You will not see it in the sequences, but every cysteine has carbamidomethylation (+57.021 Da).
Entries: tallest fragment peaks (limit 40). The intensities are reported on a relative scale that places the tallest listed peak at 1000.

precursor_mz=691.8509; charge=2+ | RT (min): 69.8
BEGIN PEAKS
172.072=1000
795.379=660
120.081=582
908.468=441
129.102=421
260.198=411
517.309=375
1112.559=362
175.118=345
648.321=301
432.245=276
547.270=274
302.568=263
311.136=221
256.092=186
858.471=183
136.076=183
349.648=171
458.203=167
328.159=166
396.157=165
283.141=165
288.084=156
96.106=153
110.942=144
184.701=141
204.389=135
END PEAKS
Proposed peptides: {"GNVGFIFTN[+0.9840]GDLK": "99%"}
PTMs: deamidation on N9 | Formula: C63H95N15O20 | Calculated mass: 1381.6878 Da | Share of listed intensity explained: 68% | Bond coverage: 9 of 12 | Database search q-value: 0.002 | Taxon: Aspergillus brasiliensis | Order not shown by the fragments: G1-N2, G10-D11, L12-K13
Fragment annotation: 120.08 is imm(F), 129.10 is y(1)-H2O+, 172.07 is b(2)+, 260.20 is y(2)+, 288.08 is internal-N[+0.9840]GD, 311.14 is b(4)-NH3+, 328.16 is b(4)+, 432.25 is y(4)+, 458.20 is b(5)-NH3+, 547.27 is y(5)+, 648.32 is y(6)+, 795.38 is y(7)+, 908.47 is y(8)+, 1112.56 is y(10)+

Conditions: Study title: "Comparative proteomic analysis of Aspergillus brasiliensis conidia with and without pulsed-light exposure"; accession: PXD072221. In terms of species, the sample is from Aspergillus brasiliensis CBS 101740. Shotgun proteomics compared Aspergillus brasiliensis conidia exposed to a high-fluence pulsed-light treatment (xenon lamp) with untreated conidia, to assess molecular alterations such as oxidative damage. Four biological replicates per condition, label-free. Sample details: strain: CBS 101740; material: conidia; treatment: pulsed light; dose: 1.24 J/cm2. Digestion of the proteins employed trypsin. Source instrument: Q Exactive HF.